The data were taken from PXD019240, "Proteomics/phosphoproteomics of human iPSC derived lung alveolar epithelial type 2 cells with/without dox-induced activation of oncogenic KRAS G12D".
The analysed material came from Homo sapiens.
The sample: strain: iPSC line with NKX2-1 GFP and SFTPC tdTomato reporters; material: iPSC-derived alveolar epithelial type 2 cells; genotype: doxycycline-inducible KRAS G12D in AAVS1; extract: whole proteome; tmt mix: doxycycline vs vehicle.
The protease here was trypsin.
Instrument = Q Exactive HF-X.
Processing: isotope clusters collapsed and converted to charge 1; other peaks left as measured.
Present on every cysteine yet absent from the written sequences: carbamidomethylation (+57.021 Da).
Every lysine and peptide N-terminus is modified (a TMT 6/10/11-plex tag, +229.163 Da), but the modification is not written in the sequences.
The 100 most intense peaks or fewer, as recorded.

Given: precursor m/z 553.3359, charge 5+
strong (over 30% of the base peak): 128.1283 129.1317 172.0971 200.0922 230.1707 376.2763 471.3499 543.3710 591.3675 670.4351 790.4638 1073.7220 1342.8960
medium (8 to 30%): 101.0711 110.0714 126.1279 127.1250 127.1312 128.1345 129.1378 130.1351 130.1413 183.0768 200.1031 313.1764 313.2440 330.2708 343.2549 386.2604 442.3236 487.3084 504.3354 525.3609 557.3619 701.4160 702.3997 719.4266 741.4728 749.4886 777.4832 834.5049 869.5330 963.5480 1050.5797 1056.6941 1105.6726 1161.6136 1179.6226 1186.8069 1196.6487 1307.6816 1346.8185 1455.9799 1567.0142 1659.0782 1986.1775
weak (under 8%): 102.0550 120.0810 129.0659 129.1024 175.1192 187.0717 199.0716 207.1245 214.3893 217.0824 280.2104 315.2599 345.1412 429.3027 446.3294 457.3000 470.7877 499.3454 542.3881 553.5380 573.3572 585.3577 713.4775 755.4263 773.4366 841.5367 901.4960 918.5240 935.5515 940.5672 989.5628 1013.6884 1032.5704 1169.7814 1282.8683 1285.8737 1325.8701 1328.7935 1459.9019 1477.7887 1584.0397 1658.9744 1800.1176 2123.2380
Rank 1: LVTPHGESEQIGVIPSKKR (0.99)
PTMs: only the fixed ones
Molecular formula: C115[13C]12H215N30[15N]3O34
Theoretical neutral mass: 2761.6423 Da
Backbone bonds with an ion: 15 of 18
Source protein: Disks large homolog 3 (DLG3, Q92796)
Location: 548-566
Precursor neutral mass: 2761.643 Da
Residues whose order the peaks leave open: P15-K18
Annotation:
m/z 101.0711: immonium Q
m/z 102.0550: immonium E
m/z 110.0714: immonium H
m/z 126.1279: reporter
m/z 127.1250: reporter
m/z 127.1312: reporter
m/z 128.1283: reporter
m/z 128.1345: reporter
m/z 129.1317: reporter
m/z 129.1378: reporter
m/z 130.1351: reporter
m/z 130.1413: reporter
m/z 175.1192: y1
m/z 230.1707: tag ion
m/z 315.2599: a1
m/z 343.2549: b1
m/z 345.1412: internal-SEQ
m/z 442.3236: b2
m/z 525.3609: b3-18
m/z 543.3710: b3
m/z 749.4886: a5
m/z 777.4832: b5
m/z 834.5049: b6
m/z 935.5515: a7
m/z 963.5480: b7
m/z 1032.5704: b8-18
m/z 1050.5797: b8
m/z 1056.6941: y5-17
m/z 1073.7220: y5
m/z 1161.6136: b9-18
m/z 1169.7814: y6-17
m/z 1179.6226: b9
m/z 1186.8069: y6
m/z 1285.8737: y7
m/z 1307.6816: b10
m/z 1325.8701: y8-17
m/z 1342.8960: y8
m/z 1455.9799: y9
m/z 1477.7887: b12
m/z 1567.0142: y10-17
m/z 1584.0397: y10
m/z 1800.1176: y12
m/z 1986.1775: y14
m/z 2123.2380: y15